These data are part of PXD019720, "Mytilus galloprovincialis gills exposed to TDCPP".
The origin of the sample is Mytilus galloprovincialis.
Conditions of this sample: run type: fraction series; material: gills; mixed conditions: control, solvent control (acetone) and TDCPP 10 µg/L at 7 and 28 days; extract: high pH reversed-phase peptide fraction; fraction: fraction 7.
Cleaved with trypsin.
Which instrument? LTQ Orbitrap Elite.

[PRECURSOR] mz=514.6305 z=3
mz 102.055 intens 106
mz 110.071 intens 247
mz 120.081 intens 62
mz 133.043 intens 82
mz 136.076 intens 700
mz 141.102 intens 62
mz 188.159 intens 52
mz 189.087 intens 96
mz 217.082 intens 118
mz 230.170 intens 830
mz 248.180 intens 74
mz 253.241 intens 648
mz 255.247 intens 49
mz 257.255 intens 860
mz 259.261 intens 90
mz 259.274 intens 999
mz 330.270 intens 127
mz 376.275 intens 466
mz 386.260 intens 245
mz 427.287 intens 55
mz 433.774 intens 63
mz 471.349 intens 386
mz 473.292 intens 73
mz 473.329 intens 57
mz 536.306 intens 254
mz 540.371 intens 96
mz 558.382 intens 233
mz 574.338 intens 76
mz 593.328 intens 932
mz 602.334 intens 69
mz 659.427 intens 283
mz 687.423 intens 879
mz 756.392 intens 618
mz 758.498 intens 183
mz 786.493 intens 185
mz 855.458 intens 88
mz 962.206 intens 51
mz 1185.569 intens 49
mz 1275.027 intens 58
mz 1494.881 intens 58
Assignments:
y1 +K[TMT6plex]: 376.275
y2 +C[Carbamidomethyl]: 536.306
y3 +G: 593.328
y4 +Y: 756.392
y5 +V: 855.458
b2 +LK[TMT6plex]: 471.349
b3 +S: 558.382
b4 +E: 687.423
b5 +V: 786.493
b3-H2O: 540.371
a4: 659.427
a5: 758.498
internal-SE-CO: 189.087
internal-SE: 217.082
internal-K[TMT6plex]SE: 574.338
E immonium: 102.055
C(cam) immonium: 133.043
Y immonium: 136.076
intact tag: 230.170
Assignment: LK[TMT6plex]SEVYGC[Carbamidomethyl]K[TMT6plex]
Probability: 0.99
Mods: a TMT 6/10/11-plex tag on K2, carbamidomethylation on C8 and a TMT 6/10/11-plex tag on K9
Molecular formula: C63[13C]8H118N14[15N]2O19S
Calculated monoisotopic mass: 1540.8689 Da
Mass error: +0.5 ppm
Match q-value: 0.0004
Order not fixed by the main ion series: L1-K2